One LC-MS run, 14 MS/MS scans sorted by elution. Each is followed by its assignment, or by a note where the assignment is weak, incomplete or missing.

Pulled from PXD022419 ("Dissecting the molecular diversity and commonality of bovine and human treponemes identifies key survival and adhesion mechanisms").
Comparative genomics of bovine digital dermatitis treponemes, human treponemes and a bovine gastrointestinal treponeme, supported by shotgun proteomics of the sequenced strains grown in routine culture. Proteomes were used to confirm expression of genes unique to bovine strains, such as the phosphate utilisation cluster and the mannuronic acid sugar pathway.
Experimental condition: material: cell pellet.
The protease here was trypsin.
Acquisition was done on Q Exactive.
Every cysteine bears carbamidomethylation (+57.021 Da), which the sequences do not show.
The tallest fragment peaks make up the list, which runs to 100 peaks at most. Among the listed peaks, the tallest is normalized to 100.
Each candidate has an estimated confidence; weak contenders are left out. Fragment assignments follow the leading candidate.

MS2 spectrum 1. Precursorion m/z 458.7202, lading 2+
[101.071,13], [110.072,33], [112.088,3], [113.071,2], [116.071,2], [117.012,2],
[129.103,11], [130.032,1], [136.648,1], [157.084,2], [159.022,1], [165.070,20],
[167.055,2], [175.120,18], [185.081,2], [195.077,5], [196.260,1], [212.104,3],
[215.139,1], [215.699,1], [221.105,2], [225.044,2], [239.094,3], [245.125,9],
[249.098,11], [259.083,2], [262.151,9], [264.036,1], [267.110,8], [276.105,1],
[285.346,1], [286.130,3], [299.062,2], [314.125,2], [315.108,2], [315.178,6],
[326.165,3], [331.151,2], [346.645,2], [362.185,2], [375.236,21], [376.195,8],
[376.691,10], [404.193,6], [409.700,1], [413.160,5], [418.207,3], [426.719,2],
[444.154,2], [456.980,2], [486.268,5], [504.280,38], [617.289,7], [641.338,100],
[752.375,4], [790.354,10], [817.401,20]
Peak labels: 101.071 = immonium Q | 110.072 = immonium H | 112.088 = immonium R-NH3 | 175.120 = y1 | 212.104 = b2-CH4SO | 245.125 = y2-NH3 | 249.098 = int. HE-H2O | 262.151 = y2 | 267.110 = int. HE | 276.105 = b2 | 375.236 = y3 | 376.195 = y6-H2O(2+) | 376.691 = y6-NH3(2+) | 413.160 = b3 | 426.719 = parent-CH4SO(2+) | 486.268 = y4-H2O | 504.280 = y4 | 641.338 = y5 | 752.375 = y6-NH3
Top candidate: M(+15.99)QHELSR, 99%

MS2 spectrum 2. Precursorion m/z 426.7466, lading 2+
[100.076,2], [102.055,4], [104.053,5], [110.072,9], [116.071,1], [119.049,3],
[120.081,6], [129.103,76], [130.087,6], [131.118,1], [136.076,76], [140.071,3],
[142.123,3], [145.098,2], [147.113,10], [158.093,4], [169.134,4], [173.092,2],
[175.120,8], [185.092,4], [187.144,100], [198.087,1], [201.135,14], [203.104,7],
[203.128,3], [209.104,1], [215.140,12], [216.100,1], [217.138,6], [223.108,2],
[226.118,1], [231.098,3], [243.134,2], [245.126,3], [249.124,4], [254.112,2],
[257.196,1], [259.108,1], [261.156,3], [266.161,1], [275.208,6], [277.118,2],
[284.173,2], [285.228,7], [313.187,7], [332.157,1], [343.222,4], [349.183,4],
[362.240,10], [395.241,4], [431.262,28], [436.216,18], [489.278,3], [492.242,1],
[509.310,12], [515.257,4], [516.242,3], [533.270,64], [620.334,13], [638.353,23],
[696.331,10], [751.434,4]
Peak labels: 102.055 = immonium E | 120.081 = immonium F | 129.103 = y1-H2O | 130.087 = y1-NH3 | 147.113 = y1 | 187.144 = a2 | 215.140 = b2 | 257.196 = y2-H2O | 275.208 = y2 | 362.240 = y3 | 509.310 = y4 | 620.334 = y5-H2O | 638.353 = y5 | 751.434 = y6
Top candidate: TLEFSKK, 99%

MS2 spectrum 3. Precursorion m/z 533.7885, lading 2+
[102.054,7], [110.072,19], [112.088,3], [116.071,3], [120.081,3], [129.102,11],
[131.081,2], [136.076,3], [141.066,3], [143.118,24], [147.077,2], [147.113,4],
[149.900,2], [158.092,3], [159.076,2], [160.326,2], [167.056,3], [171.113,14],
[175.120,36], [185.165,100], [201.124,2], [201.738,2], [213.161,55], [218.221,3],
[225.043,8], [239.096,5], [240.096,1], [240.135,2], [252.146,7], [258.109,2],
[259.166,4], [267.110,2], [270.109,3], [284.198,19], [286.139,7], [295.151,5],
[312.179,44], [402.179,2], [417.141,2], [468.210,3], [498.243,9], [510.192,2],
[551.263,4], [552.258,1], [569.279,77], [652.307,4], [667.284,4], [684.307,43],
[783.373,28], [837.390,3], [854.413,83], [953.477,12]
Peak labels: 102.054 = immonium E | 110.072 = immonium H | 112.088 = immonium R-NH3 | 143.118 = int. VA-CO | 158.092 = y1-NH3 | 171.113 = int. VA | 175.120 = y1 | 185.165 = a2 | 213.161 = b2 | 240.096 = int. AGE-H2O | 258.109 = int. AGE | 267.110 = int. EH | 284.198 = b3 | 286.139 = int. AVD | 295.151 = y2-NH3 | 312.179 = y2 | 498.243 = y4 | 551.263 = y5-H2O | 552.258 = y5-NH3 | 569.279 = y5 | 667.284 = y6-NH3 | 684.307 = y6 | 783.373 = y7 | 837.390 = y8-NH3 | 854.413 = y8 | 953.477 = y9
Top candidate: IVAVDAGEHR, 99%

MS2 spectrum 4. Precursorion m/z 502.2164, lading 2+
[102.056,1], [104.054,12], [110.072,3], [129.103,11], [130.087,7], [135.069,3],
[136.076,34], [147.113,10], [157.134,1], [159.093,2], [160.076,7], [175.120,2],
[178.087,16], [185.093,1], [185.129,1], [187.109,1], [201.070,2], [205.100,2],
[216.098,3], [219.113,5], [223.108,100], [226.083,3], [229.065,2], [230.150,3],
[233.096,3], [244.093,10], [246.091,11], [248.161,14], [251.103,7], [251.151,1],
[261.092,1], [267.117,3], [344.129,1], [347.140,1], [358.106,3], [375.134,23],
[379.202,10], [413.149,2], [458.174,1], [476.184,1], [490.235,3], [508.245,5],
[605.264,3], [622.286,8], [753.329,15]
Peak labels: 102.056 = immonium E | 104.054 = immonium M | 129.103 = y1-H2O | 130.087 = y1-NH3 | 136.076 = immonium Y | 147.113 = y1 | 205.100 = int. MT-CO | 216.098 = int. NE-CO | 223.108 = a2 | 226.083 = int. NE-H2O | 230.150 = y2-H2O | 233.096 = int. MT | 244.093 = int. NE | 246.091 = int. MN | 248.161 = y2 | 251.103 = b2 | 261.092 = int. EM | 375.134 = int. MNE | 379.202 = y3 | 476.184 = int. NEMT | 490.235 = y4-H2O | 508.245 = y4 | 605.264 = y5-NH3 | 622.286 = y5 | 753.329 = y6
Top candidate: SYMNEMTK, 99%

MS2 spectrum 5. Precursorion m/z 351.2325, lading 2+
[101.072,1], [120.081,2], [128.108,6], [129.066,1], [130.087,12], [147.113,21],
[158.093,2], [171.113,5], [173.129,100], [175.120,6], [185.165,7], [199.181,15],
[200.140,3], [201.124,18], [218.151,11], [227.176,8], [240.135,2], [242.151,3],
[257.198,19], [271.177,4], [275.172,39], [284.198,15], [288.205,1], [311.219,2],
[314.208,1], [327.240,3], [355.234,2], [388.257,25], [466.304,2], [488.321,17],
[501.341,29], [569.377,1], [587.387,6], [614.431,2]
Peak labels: 101.072 = int. GA-CO | 129.066 = int. GA | 130.087 = y1-NH3 | 147.113 = y1 | 171.113 = int. LG | 173.129 = a2 | 199.181 = int. LL-CO | 200.140 = y2-H2O | 201.124 = b2 | 218.151 = y2 | 227.176 = int. LL | 242.151 = int. LGA | 275.172 = y3 | 284.198 = int. LLG | 314.208 = b3 | 355.234 = int. LLGA | 388.257 = y4 | 466.304 = b5-H2O | 501.341 = y5 | 614.431 = y6
Top candidate: SLLLGAK, 99%

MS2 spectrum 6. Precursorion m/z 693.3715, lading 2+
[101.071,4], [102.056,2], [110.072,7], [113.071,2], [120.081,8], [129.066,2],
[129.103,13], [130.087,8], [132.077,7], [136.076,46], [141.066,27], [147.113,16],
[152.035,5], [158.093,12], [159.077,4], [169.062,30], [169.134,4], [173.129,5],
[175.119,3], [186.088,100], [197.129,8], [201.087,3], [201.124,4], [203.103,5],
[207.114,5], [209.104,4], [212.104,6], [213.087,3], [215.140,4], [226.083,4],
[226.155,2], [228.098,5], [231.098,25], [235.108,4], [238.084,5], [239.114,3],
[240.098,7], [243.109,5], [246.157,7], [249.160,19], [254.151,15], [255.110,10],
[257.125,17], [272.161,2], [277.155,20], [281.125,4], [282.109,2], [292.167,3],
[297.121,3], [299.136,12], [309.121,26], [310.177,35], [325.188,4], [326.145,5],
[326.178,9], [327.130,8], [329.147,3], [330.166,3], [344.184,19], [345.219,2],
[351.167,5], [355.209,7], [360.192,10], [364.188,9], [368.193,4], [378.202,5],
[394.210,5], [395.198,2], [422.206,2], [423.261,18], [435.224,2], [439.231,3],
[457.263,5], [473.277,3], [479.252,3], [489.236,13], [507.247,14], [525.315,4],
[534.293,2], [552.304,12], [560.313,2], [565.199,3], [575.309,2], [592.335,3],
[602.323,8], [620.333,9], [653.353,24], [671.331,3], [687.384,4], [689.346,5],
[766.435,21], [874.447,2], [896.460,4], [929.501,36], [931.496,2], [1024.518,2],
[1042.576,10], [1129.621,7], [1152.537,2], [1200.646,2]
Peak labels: 102.056 = immonium E | 129.103 = y1-H2O | 130.087 = y1-NH3 | 136.076 = immonium Y | 141.066 = int. AS-H2O | 147.113 = y1 | 158.093 = a2 | 159.077 = int. AS | 169.062 = b2-NH3 | 173.129 = int. SL-CO | 186.088 = b2 | 197.129 = int. LT-H2O | 201.124 = int. SL | 203.103 = int. TE-CO | 213.087 = int. TE-H2O | 215.140 = int. LT | 231.098 = int. TE | 239.114 = b3-H2O | 240.098 = b3-NH3 | 249.160 = int. LY-CO | 254.151 = int. ASL-H2O | 257.125 = b3 | 272.161 = int. ASL | 277.155 = int. LY | 292.167 = y2-H2O | 310.177 = y2 | 326.145 = b4-H2O | 327.130 = b4-NH3 | 344.184 = int. LTE | 360.192 = int. YLT-H2O | 364.188 = int. SLY | 378.202 = int. YLT | 423.261 = y3 | 435.224 = int. ASLY | 439.231 = b5-H2O | 457.263 = int. LTEI | 507.247 = int. YLTE | 534.293 = y4-H2O | 552.304 = y4 | 653.353 = y5 | 766.435 = y6 | 929.501 = y7 | 1042.576 = y8 | 1129.621 = y9 | 1200.646 = y10
Top candidate: ANASLYLTEIYK, 99%
Looks chimeric with: NQAEQVAAIYDFSDGLHAK [z=3] - 243.109 = b2 | 355.209 = y3 | 525.315 = y5 | 874.447 = y8 | 1152.537 = y10

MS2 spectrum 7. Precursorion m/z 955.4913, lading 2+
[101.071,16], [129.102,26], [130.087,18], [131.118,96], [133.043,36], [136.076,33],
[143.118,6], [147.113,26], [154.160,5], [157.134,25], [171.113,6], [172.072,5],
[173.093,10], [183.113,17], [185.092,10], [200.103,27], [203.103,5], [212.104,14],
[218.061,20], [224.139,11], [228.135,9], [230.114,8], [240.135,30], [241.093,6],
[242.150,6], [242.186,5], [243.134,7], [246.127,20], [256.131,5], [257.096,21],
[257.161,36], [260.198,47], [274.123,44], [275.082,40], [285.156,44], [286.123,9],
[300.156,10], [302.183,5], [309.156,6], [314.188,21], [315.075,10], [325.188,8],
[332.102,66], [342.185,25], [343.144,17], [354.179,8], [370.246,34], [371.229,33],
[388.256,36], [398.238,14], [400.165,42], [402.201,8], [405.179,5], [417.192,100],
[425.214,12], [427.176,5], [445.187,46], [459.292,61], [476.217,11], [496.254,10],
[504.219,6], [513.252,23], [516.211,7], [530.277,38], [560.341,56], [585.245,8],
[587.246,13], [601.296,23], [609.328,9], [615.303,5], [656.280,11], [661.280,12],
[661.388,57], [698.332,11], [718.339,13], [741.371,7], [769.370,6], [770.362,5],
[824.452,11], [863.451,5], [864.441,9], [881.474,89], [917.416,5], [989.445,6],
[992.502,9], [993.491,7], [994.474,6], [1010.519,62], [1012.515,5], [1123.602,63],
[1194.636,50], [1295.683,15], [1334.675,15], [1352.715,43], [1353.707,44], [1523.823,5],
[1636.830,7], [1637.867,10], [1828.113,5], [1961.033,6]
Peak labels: 101.071 = immonium Q | 129.102 = y1-H2O | 130.087 = y1-NH3 | 133.043 = immonium C(cam) | 136.076 = immonium Y | 143.118 = int. GL-CO | 147.113 = y1 | 171.113 = int. GL | 172.072 = int. GGG | 173.093 = int. TA | 185.092 = int. TT-H2O | 200.103 = int. AQ | 203.103 = int. TT | 212.104 = int. GTA-H2O | 218.061 = int. CG | 228.135 = int. GGL | 230.114 = int. GTA | 242.150 = int. QL | 242.186 = y2-H2O | 243.134 = int. LE | 246.127 = a2 | 260.198 = y2 | 274.123 = b2 | 275.082 = int. CGG | 285.156 = int. GGGL | 300.156 = int. LEG | 332.102 = int. CGGG | 370.246 = y3-H2O | 371.229 = y3-NH3 | 388.256 = y3 | 402.201 = int. TTAQ | 417.192 = a5 | 427.176 = b5-H2O | 445.187 = b5 | 459.292 = y4 | 560.341 = y5 | 661.388 = y6 | 698.332 = b8-H2O | 769.370 = b9-H2O | 824.452 = y7 | 864.441 = y8-NH3 | 881.474 = y8 | 992.502 = y9-H2O | 993.491 = y9-NH3 | 1010.519 = y9 | 1123.602 = y10 | 1194.636 = y11 | 1295.683 = y12 | 1352.715 = y13 | 1353.707 = y13 M+1
Top candidate: LCGGGLGTALEGYTTAQLK, 99%

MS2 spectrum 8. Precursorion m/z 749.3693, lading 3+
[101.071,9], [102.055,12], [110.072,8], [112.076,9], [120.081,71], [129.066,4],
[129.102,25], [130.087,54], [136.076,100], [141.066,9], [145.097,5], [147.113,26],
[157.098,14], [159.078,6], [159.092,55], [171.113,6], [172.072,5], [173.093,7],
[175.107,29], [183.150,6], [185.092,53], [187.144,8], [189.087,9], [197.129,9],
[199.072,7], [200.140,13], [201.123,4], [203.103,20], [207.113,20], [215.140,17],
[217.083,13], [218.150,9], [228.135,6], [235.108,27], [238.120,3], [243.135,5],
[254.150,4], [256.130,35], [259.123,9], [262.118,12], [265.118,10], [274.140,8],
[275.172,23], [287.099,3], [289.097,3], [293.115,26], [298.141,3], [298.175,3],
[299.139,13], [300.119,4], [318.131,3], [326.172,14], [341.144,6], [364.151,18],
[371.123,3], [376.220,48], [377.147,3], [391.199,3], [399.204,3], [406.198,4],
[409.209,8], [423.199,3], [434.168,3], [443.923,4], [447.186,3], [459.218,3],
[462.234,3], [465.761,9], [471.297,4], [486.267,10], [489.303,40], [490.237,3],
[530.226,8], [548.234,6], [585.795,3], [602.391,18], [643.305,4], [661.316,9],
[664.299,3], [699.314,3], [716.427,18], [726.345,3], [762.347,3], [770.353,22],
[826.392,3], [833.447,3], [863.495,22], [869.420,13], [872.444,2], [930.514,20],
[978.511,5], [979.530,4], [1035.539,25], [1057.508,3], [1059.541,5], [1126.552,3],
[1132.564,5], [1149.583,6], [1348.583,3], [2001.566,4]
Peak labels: 101.071 = int. GA-CO | 102.055 = immonium E | 120.081 = immonium F | 129.066 = int. GA | 129.102 = y1-H2O | 130.087 = y1-NH3 | 136.076 = immonium Y | 141.066 = int. TG-H2O | 145.097 = int. TA-CO | 147.113 = y1 | 159.078 = int. TG | 172.072 = int. NG | 173.093 = int. TA | 175.107 = a2 | 185.092 = b2-H2O | 187.144 = int. LT-CO | 189.087 = int. TD-CO | 197.129 = int. LT-H2O | 199.072 = int. TD-H2O | 200.140 = y2-H2O | 201.123 = y2-NH3 | 203.103 = b2 | 207.113 = int. AY-CO | 215.140 = int. LT | 217.083 = int. TD | 218.150 = y2 | 228.135 = int. NI | 235.108 = int. AY | 243.135 = int. EL | 256.130 = b3-H2O | 262.118 = int. FN | 265.118 = int. YE-CO | 274.140 = b3 | 275.172 = y3 | 287.099 = int. NGD | 293.115 = int. YE | 300.119 = int. TTD-H2O | 318.131 = int. TTD | 364.151 = int. AYE | 376.220 = y4 | 377.147 = int. DFN | 406.198 = int. YEL | 434.168 = int. NGDF | 471.297 = y5-H2O | 489.303 = y5 | 548.234 = b5-H2O | 602.391 = y6 | 661.316 = b6-H2O | 716.427 = y7 | 863.495 = y8 | 1035.539 = y10 | 1132.564 = y11-NH3 | 1149.583 = y11
Top candidate: TTAYELTTDTNGDFNILTGAK, 99%

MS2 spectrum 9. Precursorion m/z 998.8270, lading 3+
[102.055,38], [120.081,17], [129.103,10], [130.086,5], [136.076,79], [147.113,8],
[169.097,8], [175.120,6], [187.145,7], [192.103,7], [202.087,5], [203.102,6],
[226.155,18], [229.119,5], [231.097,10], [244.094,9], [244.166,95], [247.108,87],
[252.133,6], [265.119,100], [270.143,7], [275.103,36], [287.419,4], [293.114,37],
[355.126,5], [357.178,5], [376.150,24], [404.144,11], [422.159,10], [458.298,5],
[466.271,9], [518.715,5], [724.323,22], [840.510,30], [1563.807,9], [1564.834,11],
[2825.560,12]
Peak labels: 102.055 = a1 | 120.081 = immonium F | 129.103 = y1-H2O | 130.086 = y1-NH3 | 136.076 = immonium Y | 147.113 = y1 | 169.097 = int. PA | 203.102 = int. TE-CO | 226.155 = y2-H2O | 229.119 = int. DI | 231.097 = int. TE | 244.094 = int. QD | 244.166 = y2 | 252.133 = int. PAT-H2O | 265.119 = a2 | 270.143 = int. PAT | 275.103 = b2-H2O | 293.114 = b2 | 357.178 = int. QDI | 404.144 = b3-H2O | 422.159 = b3 | 458.298 = y4
Top candidate: EYEYTEQDIFITAGDHEIPATLTLPK, 90%

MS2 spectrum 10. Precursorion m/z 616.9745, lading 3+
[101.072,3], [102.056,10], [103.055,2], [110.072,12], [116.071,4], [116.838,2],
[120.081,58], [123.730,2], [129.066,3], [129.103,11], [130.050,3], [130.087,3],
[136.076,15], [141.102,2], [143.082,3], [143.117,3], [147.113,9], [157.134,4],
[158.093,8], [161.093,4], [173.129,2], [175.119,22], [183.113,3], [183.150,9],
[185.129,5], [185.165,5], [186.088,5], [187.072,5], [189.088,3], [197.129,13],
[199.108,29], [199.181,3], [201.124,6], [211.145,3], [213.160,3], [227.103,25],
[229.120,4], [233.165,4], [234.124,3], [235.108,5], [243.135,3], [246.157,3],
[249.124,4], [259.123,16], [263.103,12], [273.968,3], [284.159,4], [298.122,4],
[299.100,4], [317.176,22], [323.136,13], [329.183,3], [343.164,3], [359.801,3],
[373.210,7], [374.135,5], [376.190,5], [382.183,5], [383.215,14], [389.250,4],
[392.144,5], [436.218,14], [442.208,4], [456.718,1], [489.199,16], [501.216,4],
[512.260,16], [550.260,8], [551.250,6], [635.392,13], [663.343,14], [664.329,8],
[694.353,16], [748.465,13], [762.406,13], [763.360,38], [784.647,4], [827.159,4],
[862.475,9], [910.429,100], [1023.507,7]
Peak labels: 101.072 = immonium Q | 102.056 = immonium E | 110.072 = immonium H | 120.081 = immonium F | 158.093 = y1-NH3 | 175.119 = y1 | 197.129 = a2 | 246.157 = y2 | 374.135 = int. EFD-H2O | 382.183 = y7(2+) | 383.215 = y3 | 392.144 = int. EFD | 489.199 = int. PEFD | 512.260 = y4 | 763.360 = y7 | 910.429 = y8 | 1023.507 = y9
Top candidate: (-17.03)-QIPEFDLIFGGHEHAR, 90%
Looks chimeric with: TSLAIGQWEVVLNSSSR [z=3] - 189.088 = b2 | 373.210 = b4 | 436.218 = y4 | 550.260 = y5 | 663.343 = y6 | 762.406 = y7

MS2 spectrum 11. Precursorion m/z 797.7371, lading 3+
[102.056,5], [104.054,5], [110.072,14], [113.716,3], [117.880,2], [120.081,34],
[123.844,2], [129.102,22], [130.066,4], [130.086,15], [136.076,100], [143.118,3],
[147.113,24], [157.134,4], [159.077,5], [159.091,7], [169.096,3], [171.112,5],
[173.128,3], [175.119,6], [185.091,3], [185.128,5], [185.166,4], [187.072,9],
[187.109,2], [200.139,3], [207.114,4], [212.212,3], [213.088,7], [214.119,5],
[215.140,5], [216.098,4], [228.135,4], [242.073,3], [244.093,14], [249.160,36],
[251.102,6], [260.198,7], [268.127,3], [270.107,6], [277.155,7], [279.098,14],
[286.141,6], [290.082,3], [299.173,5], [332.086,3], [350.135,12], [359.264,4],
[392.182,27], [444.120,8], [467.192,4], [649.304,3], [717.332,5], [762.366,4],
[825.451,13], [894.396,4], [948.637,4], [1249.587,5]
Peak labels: 102.056 = immonium E | 110.072 = immonium H | 120.081 = immonium F | 129.102 = y1-H2O | 130.086 = y1-NH3 | 136.076 = immonium Y | 143.118 = int. AV-CO | 147.113 = y1 | 159.077 = int. DA-CO | 171.112 = int. AV | 185.091 = int. PD-CO | 187.072 = int. DA | 213.088 = int. PD | 214.119 = int. VN | 216.098 = int. NE-CO | 244.093 = int. NE | 249.160 = a2 | 251.102 = int. YD-CO | 260.198 = y2 | 270.107 = int. GPD | 277.155 = b2 | 279.098 = int. YD | 286.141 = int. DAV | 350.135 = int. YDA | 359.264 = y3 | 392.182 = b3 | 467.192 = int. GFFD | 825.451 = y7
Top candidate: IYDAVNEGPDIEHIGFFDVLK, 90%

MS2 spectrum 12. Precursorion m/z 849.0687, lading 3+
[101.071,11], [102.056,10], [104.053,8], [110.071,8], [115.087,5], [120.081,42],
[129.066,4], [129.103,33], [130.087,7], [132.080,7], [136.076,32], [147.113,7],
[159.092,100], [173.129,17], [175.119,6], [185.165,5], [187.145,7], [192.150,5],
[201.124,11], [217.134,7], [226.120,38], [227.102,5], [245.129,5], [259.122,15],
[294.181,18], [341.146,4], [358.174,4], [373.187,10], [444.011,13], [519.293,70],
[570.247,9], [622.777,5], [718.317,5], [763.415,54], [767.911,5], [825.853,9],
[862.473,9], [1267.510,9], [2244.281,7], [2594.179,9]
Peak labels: 101.071 = immonium Q | 102.056 = immonium E | 104.053 = immonium M | 120.081 = immonium F | 129.103 = y1-H2O | 130.087 = y1-NH3 | 136.076 = immonium Y | 147.113 = y1 | 159.092 = immonium W | 217.134 = int. PF-CO | 226.120 = b2-H2O | 227.102 = b2-NH3 | 245.129 = int. PF | 294.181 = y2 | 341.146 = b3-NH3 | 358.174 = b3 | 373.187 = int. FPQ | 519.293 = y4 | 570.247 = b5 | 763.415 = y6 | 862.473 = y7 | 1267.510 = b11
Top candidate: KDNPDFYNSGEWMVVPFPQFK, 90%

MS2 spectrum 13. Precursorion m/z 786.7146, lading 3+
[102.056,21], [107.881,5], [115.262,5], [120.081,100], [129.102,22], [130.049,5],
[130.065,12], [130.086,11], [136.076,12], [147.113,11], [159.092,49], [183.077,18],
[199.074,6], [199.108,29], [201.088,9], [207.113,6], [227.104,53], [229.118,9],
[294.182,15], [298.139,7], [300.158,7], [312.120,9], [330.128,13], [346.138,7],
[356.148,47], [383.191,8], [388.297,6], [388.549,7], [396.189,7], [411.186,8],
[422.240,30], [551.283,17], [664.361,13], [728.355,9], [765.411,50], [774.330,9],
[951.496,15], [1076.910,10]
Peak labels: 102.056 = a1 | 120.081 = immonium F | 129.102 = y1-H2O | 130.086 = y1-NH3 | 147.113 = y1 | 159.092 = immonium W | 183.077 = b2-H2O | 199.108 = int. PE-CO | 201.088 = b2 | 227.104 = int. PE | 229.118 = int. EV | 294.182 = y2 | 300.158 = int. AEV | 312.120 = b3-H2O | 330.128 = b3 | 356.148 = int. PEE | 411.186 = b4-H2O | 422.240 = y4 | 551.283 = y5 | 664.361 = y6 | 765.411 = y7 | 774.330 = b7-H2O | 951.496 = y8
Top candidate: EAEVESFIPEEFWTLEGAFK, 90%

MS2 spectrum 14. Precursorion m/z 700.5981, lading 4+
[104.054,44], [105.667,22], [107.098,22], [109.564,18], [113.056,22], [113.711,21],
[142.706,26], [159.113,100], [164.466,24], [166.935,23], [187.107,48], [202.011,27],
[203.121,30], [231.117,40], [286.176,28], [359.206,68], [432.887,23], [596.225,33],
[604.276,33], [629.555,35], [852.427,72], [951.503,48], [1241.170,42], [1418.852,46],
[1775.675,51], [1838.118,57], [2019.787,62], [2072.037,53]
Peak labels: 104.054 = immonium M | 159.113 = a2 | 187.107 = b2 | 286.176 = b3 | 359.206 = y3 | 852.427 = y8 | 951.503 = y9
Top candidate: SVVMMVLGEDIMQGMNIVGAHIDSPR, 60%